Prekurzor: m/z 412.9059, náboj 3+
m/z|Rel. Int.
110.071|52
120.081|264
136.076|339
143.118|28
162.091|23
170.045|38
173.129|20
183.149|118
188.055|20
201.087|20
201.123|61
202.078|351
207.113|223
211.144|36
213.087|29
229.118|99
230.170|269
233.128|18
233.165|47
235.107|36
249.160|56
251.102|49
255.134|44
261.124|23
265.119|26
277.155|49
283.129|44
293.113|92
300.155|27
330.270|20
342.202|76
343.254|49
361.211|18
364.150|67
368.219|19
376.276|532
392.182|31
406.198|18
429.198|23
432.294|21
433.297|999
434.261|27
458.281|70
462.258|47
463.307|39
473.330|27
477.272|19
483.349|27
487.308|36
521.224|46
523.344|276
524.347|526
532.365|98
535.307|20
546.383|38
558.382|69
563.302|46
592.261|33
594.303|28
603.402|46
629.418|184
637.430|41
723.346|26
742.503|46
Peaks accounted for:
y1 +K[TMT6plex]	376.28
y2 +G	433.30
y3 +V	532.37
y4 +A	603.40
b2 +ID	229.12
b3 +I	342.20
a2	201.12
int(EAV)	300.16
int(YEA)	364.15
int(DIY)	392.18
int(IYE)	406.20
int(DIYE)	521.22
imm(Y)	136.08
whole tag	230.17
Peptide matches:
* IDIYEAVGK[TMT6plex] (50%)
* IDLYEAVGK[TMT6plex] (50%)
Leucine and isoleucine cannot be told apart here.
Neutral mass: 1235.696 Da

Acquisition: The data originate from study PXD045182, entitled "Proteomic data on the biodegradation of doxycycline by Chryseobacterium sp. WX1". Sample species: Chryseobacterium sp. P567. Recorded for this sample: strain: WX1; material: cells; time: 24 h; medium: doxycycline degradation medium. The protease here was trypsin. Fragmentation: HCD; instrument: Orbitrap Exploris 480.